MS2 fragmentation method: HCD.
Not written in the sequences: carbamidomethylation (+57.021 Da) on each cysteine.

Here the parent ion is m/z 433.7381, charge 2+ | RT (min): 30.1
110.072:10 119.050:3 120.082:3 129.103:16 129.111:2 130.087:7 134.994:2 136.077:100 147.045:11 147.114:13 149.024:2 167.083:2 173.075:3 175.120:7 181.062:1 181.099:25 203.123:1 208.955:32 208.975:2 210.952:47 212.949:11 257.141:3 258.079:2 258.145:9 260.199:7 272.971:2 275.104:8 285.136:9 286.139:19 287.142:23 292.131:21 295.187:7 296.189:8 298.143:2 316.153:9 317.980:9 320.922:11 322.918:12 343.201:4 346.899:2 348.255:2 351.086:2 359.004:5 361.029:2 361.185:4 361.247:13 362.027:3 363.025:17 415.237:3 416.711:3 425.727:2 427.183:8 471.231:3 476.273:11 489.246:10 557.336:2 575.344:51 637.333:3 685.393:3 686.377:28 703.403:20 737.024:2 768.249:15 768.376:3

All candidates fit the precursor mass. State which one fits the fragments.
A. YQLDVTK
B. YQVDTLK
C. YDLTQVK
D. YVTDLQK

The answer is YQVDTLK, option B. Count of matched b and y ions: 4 for A, 7 for B, 2 for C and 2 for D.

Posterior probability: 99%
Fragment assignments: 129.103 (y1-H2O); 130.087 (y1-NH3); 136.077 (immonium Y); 147.114 (y1); 260.199 (y2); 275.104 (b2-NH3); 292.131 (b2); 298.143 (int(VDT-H2O)); 316.153 (int(VDT)); 343.201 (y6-H2O(2+)); 361.247 (y3); 476.273 (y4); 557.336 (y5-H2O); 575.344 (y5); 685.393 (y6-H2O); 686.377 (y6-NH3); 703.403 (y6)